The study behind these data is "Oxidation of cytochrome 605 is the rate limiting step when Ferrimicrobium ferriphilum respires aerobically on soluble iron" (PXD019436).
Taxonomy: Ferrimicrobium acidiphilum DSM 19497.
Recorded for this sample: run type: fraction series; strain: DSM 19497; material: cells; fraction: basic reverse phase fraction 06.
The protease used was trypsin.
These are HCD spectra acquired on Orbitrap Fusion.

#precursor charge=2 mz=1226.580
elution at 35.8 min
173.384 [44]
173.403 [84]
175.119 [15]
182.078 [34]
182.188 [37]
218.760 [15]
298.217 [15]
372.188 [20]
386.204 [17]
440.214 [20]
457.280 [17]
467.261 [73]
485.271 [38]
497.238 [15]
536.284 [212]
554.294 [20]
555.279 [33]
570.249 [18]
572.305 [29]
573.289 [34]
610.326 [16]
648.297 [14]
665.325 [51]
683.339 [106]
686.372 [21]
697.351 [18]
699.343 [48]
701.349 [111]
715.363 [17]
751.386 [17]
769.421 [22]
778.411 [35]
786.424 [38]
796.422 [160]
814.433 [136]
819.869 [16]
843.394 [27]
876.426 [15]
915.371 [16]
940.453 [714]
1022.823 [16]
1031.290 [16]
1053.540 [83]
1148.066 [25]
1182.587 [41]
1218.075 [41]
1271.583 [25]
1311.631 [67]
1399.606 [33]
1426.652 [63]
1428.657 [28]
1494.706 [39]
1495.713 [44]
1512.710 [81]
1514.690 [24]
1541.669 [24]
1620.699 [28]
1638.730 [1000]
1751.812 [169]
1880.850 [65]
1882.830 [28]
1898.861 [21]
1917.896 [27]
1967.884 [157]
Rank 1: GAIGSVSELPDDEELPGSYPYTR
Estimated confidence: 0.99
Modified residues: none
Formula: C107H162N26O40
Bond coverage: 15 of 22
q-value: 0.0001
Protein: Methylmalonyl-CoA mutase large subunit (mutB, A0A0D8FW88)
Observed mass: 2451.145 Da
Peak identities: [(175.119, "y(1)"), (536.284, "y(4)"), (699.343, "y(5)"), (843.394, "y(7)"), (940.453, "y(8)"), (1053.540, "y(9)"), (1182.587, "y(10)"), (1311.631, "y(11)"), (1426.652, "y(12)"), (1541.669, "y(13)"), (1638.730, "y(14)"), (819.869, "y(14) 2+"), (1751.812, "y(15)"), (876.426, "y(15) 2+"), (1880.850, "y(16)"), (1967.884, "y(17)"), (386.204, "b(5)"), (485.271, "b(6)"), (572.305, "b(7)"), (701.349, "b(8)"), (814.433, "b(9)"), (1399.606, "b(14)"), (1512.710, "b(15)"), (1620.699, "y(14)-H2O"), (467.261, "b(6)-H2O"), (554.294, "b(7)-H2O"), (683.339, "b(8)-H2O"), (796.422, "b(9)-H2O"), (1494.706, "b(15)-H2O"), (1898.861, "b(19)-H2O"), (457.280, "a(6)"), (1218.075, "p-NH3 2+"), (1495.713, "b(15)-H2O isotope")]